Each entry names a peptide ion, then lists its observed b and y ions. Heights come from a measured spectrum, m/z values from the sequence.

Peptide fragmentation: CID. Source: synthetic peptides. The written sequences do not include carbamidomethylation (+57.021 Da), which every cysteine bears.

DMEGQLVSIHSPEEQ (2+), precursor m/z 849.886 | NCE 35
peak 247.0747 / 1 b2
peak 276.1190 / 1 y2
peak 376.1173 / 3 b3
peak 405.1616 / 1 y3
peak 420.1983 / 1 y7^2
peak 433.1388 / 2 b4
peak 502.2144 / 8 y4
peak 513.2485 / 1 y9^2
peak 561.1973 / 5 b5
peak 589.2464 / 10 y5
peak 599.2820 / 1 b11^2
peak 633.8199 / 1 y11^2
peak 647.8085 / 1 b12^2
peak 662.3306 / 5 y12^2
peak 674.2814 / 20 b6
peak 712.3297 / 3 b13^2
peak 726.3053 / 38 y6
peak 773.3498 / 47 b7
peak 776.8510 / 27 b14^2
peak 792.3721 / 3 y14^2
peak 839.3893 / 5 y7
peak 860.3818 / 2 b8
peak 926.4214 / 100 y8
peak 973.4659 / 7 b9
peak 1025.4899 / 28 y9
peak 1110.5248 / 9 b10
peak 1138.5739 / 15 y10
peak 1197.5569 / 7 b11
peak 1266.6324 / 2 y11
peak 1294.6096 / 1 b12
peak 1323.6539 / 5 y12
peak 1423.6522 / 8 b13
peak 1452.6965 / 1 y13
peak 1552.6948 / 11 b14
peak 1583.7369 / 1 y14

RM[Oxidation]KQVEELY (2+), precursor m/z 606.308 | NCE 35
peak 182.0812 / 3 y1
peak 280.6523 / 3 b4^2
peak 295.1652 / 9 y2
peak 304.1438 / 7 b2
peak 330.1865 / 3 b5^2
peak 394.7078 / 6 b6^2
peak 424.2078 / 1 y3
peak 432.2387 / 6 b3
peak 459.2291 / 14 b7^2
peak 515.7711 / 100 b8^2
peak 528.2575 / 1 y8^2
peak 553.2504 / 2 y4
peak 560.2973 / 13 b4
peak 652.3188 / 1 y5
peak 659.3657 / 14 b5
peak 780.3774 / 1 y6
peak 788.4083 / 14 b6
peak 908.4724 / 1 y7
peak 917.4509 / 14 b7
peak 1030.5350 / 2 b8
peak 1055.5078 / 1 y8

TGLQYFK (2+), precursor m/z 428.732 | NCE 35
peak 147.1128 / 13 y1
peak 159.0764 / 24 b2
peak 272.1605 / 25 b3
peak 293.1552 / 1 y4^2
peak 294.1812 / 22 y2
peak 349.6972 / 30 y5^2
peak 378.2080 / 4 y6^2
peak 400.2191 / 19 b4
peak 457.2445 / 47 y3
peak 563.2824 / 9 b5
peak 585.3031 / 100 y4
peak 698.3872 / 87 y5
peak 710.3508 / 23 b6
peak 755.4086 / 43 y6

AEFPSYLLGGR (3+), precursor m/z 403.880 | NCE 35
peak 145.0846 / 1 y3^2
peak 175.1190 / 37 y1
peak 201.6266 / 61 y4^2
peak 232.1404 / 9 y2
peak 258.1686 / 11 y5^2
peak 289.1619 / 100 y3
peak 348.1554 / 5 b3
peak 383.2163 / 6 y7^2
peak 402.2459 / 6 y4
peak 431.7427 / 2 y8^2
peak 445.2082 / 2 b4
peak 505.2769 / 19 y9^2
peak 515.3300 / 5 y5
peak 532.2402 / 2 b5
peak 678.3933 / 7 y6
peak 695.3035 / 4 b6
peak 808.3876 / 5 b7
peak 862.4781 / 1 y8

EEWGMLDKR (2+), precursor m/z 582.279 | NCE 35
peak 175.1190 / 8 y1
peak 259.0925 / 4 b2
peak 266.1661 / 1 y4^2
peak 303.2139 / 100 y2
peak 331.6863 / 1 y5^2
peak 360.1971 / 5 y6^2
peak 418.2408 / 10 y3
peak 445.1718 / 17 b3
peak 453.2367 / 85 y7^2
peak 495.2235 / 1 b8^2
peak 502.1932 / 4 b4
peak 517.7581 / 11 y8^2
peak 531.3250 / 17 y4
peak 633.2337 / 5 b5
peak 662.3654 / 11 y5
peak 719.3868 / 39 y6
peak 746.3178 / 3 b6
peak 861.3447 / 34 b7
peak 905.4662 / 21 y7
peak 989.4397 / 2 b8
peak 1034.5088 / 1 y8